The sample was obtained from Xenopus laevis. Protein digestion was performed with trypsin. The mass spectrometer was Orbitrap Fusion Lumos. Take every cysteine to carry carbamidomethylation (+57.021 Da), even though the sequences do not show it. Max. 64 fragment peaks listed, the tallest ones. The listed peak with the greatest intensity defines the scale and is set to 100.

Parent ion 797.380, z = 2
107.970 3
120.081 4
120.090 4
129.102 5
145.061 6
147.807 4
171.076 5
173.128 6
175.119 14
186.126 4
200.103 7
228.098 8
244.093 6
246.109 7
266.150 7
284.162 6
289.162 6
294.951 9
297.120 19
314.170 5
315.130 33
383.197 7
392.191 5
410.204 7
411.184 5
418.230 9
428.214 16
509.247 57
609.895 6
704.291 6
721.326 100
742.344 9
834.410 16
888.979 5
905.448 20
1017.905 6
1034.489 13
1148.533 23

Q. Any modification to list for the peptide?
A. None to report.

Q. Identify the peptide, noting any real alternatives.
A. SGTSLNEAIPDGYNR
Est. probability: 99%
Runners-up: none close

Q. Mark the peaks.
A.
ion	m/z
y6	721.326
y4	509.247
b4-H2O	315.130
y10	1148.533
y8	905.448
b5-H2O	428.214
y7	834.410
y1	175.119
y9	1034.489
b8-H2O	742.344
b3-H2O	228.098
b3	246.109
int NE	244.093
y2	289.162
b2	145.061
int EAI	314.170

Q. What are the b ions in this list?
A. b2 and b3.

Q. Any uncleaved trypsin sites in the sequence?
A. None were missed.

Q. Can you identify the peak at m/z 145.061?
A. The ion b2 accounts for m/z 145.061: the first 2 residues (SG), charge 1+.